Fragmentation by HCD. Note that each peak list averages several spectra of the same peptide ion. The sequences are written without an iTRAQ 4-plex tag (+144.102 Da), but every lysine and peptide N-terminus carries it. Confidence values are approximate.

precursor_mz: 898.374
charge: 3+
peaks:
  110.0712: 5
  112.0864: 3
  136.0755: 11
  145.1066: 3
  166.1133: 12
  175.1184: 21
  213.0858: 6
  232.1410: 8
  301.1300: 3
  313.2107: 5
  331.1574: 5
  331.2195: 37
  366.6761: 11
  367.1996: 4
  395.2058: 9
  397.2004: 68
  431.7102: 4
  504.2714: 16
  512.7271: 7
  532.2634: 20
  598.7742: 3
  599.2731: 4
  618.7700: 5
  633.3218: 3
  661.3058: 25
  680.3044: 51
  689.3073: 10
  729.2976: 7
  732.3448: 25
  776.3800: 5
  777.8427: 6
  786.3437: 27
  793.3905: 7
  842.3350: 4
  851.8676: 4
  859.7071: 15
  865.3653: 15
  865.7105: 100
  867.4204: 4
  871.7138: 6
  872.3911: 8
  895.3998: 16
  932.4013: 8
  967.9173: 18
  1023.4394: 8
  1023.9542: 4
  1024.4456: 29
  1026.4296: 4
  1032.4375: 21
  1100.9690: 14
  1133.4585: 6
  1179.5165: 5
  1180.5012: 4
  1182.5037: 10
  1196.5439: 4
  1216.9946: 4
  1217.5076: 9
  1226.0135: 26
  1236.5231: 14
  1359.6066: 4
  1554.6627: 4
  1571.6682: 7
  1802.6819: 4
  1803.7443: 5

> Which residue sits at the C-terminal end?
R (arginine).

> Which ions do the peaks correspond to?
{"865.7105": "prec-H3PO4^3", "397.2004": "y6^2", "680.3044": "y12-H3PO4^2", "331.2195": "y2", "1024.4456": "b7", "786.3437": "y14-H3PO4^2", "732.3448": "b5", "661.3058": "b4", "175.1184": "y1", "1032.4375": "y18-H3PO4^2", "532.2634": "b3", "967.9173": "y17-H3PO4^2", "895.3998": "b6", "504.2714": "a3", "1236.5231": "b9", "1100.9690": "y19-H3PO4^2", "166.1133": "y2^2", "136.0755": "imm Y", "366.6761": "b5^2", "1182.5037": "y20-H3PO4^2", "395.2058": "b2", "232.1410": "b1", "932.4013": "y16-H3PO4^2", "729.2976": "y12^2", "1571.6682": "y14-H3PO4", "512.7271": "b7^2", "793.3905": "y6", "213.0858": "int. PD", "331.1574": "b4^2", "618.7700": "b9^2", "110.0712": "imm H", "313.2107": "y2-H2O", "776.3800": "y6-NH3", "867.4204": "a6", "1359.6066": "y12-H3PO4", "1196.5439": "y11-H3PO4", "599.2731": "y11-H3PO4^2 M+1", "431.7102": "y7-H3PO4^2", "598.7742": "y11-H3PO4^2", "112.0864": "imm R-NH3", "301.1300": "int. YH", "145.1066": "intact tag"}

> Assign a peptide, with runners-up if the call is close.
SYHEAYEPDYGGGYS[+79.9663]PSYDRR
Reliability: 99%

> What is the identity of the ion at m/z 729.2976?
m/z 729.2976, ion y12^2, the last 12 residues (YGGGYSPSYDRR), charge 2+.

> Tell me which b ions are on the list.
b1, b2, b3, b4, b5, b6, b7 and b9.